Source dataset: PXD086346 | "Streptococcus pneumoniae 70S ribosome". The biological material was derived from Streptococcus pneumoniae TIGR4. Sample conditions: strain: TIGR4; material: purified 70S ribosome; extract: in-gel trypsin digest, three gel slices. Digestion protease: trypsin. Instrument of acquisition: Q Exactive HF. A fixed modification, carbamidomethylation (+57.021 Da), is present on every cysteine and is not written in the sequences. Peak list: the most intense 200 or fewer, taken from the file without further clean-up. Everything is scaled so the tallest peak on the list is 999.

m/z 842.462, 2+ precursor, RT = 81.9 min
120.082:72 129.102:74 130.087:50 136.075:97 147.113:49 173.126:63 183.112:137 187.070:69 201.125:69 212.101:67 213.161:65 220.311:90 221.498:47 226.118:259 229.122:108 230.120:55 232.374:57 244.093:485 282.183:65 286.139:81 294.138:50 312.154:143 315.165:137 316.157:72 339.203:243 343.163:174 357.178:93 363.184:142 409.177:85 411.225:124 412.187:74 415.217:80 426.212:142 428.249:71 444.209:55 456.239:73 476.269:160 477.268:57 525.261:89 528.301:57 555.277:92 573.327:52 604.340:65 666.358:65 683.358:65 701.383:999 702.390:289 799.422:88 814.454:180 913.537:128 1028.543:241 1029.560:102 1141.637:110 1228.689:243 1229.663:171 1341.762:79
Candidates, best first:
1) GGEVLSLDVLPQLSEK (0.99)
PTMs: none
Monoisotopic mass: 1682.9091 Da
Intensity explained: 71%
Backbone bonds with an ion: 12 of 15
Source protein: Pyridine nucleotide-disulphide oxidoreductase (SP_0741, A0A0H2UPF6)
Protein positions: 248-263
Observed mass: 1682.909 Da
Fragment annotation: 129.10 [y1-H2O]; 130.09 [y1-NH3]; 147.11 [y1]; 173.13 [internal-LS-CO]; 183.11 [internal-LS-H2O]; 187.07 [internal-GE]; 201.13 [internal-LS]; 213.16 [internal-VL]; 226.12 [internal-PQ]; 244.09 [b3]; 286.14 [internal-GEV]; 315.17 [a4]; 339.20 [internal-LPQ]; 343.16 [b4]; 363.18 [y3]; 415.22 [internal-SLDV]; 428.25 [a5]; 456.24 [b5]; 476.27 [y4]; 477.27 [y4 M+1]; 525.26 [b6-H2O]; 555.28 [internal-PQLSE]; 604.34 [y5]; 701.38 [y6]; 702.39 [y6 M+1]; 814.45 [y7]; 913.54 [y8]; 1028.54 [y9]; 1141.64 [y10]; 1228.69 [y11]; 1341.76 [y12]